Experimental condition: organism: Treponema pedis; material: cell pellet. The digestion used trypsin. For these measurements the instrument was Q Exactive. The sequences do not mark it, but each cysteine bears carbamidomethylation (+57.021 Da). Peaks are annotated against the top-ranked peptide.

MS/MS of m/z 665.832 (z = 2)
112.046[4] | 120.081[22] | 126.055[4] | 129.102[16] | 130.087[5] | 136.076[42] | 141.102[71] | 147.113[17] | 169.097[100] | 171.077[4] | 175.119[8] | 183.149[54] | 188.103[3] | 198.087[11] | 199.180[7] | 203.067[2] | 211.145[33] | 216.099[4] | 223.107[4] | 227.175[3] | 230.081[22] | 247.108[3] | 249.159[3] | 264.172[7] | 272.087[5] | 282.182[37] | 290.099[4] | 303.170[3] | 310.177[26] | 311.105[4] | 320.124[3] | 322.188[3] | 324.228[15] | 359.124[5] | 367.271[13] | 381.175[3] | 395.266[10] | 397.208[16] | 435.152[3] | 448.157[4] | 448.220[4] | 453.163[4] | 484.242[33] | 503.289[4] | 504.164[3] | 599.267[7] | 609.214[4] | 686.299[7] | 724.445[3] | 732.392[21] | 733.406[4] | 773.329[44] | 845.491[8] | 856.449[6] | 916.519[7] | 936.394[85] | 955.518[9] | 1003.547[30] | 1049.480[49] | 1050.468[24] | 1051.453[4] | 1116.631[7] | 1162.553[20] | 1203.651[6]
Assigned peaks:
* 129.102 = y_1-H2O
* 130.087 = y_1-NH3
* 136.076 = imm(Y)
* 141.102 = a_2
* 147.113 = y_1
* 169.097 = b_2
* 183.149 = internal PI-CO
* 199.180 = internal IL-CO
* 203.067 = internal SD
* 211.145 = internal PI
* 227.175 = internal IL
* 264.172 = b_3-H2O
* 272.087 = internal SSD-H2O
* 282.182 = b_3
* 290.099 = internal SSD
* 310.177 = y_2
* 324.228 = internal PIL
* 367.271 = a_4
* 395.266 = b_4
* 397.208 = y_3
* 453.163 = internal YSSD
* 484.242 = y_4
* 599.267 = y_5
* 686.299 = y_6
* 732.392 = b_7
* 773.329 = y_7
* 936.394 = y_8
* 1049.480 = y_9
* 1162.553 = y_10
Possible identities: {"APILYSSDSSYK": "99%"}
Modified residues: none
Formula: C60H91N13O21
Monoisotopic mass: 1329.6452 Da
Explained intensity: 76%
Source protein: Methyl-accepting chemotaxis protein (TPE_1408, S5ZZV9)